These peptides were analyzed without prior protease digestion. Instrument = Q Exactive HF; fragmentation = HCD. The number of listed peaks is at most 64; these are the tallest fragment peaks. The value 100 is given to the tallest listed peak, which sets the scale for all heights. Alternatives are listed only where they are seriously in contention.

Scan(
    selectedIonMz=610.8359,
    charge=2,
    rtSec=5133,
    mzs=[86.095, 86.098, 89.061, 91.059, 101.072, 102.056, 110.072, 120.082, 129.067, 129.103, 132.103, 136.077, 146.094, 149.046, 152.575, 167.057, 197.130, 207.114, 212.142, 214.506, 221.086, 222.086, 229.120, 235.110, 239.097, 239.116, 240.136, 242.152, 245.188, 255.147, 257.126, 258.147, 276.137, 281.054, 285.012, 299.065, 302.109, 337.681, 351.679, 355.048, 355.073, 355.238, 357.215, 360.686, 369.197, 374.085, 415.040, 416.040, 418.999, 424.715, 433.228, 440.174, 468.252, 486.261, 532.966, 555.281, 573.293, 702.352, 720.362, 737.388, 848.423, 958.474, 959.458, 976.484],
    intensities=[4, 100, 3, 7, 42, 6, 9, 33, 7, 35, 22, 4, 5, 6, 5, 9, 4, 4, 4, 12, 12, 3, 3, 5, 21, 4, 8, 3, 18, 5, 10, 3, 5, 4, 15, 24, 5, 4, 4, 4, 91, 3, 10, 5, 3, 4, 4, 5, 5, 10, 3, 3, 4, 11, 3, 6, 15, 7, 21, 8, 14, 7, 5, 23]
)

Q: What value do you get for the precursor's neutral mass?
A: With 1.00728 as the proton mass, (m/z − 1.00728) × 2 = 1219.657 Da.

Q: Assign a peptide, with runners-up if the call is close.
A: KEVESFQQLL
Estimated confidence: very high, 99%

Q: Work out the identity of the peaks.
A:
y1 132.103
y2 245.188
b2 258.147
b3 357.215
b4 486.261
b5 573.293
b6 720.362
b6^2 360.686
b7 848.423
b7^2 424.715
b8 976.484
y3-18 355.238
b2-18 240.136
b4-18 468.252
b5-18 555.281
b6-18 702.352
b6-18^2 351.679
b8-18 958.474
b8-17 959.458
internal-SF-28 207.114
internal-EV 229.120
internal-SF 235.110
internal-QL 242.152
internal-QQ 257.126
internal-FQ 276.137
imm(L/I) 86.098
imm(Q) 101.072
imm(E) 102.056
imm(F) 120.082

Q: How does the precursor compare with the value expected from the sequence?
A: The theoretical value, m/z 610.8297, yields a relative error of +10.1 ppm.

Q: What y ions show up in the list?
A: y1 and y2.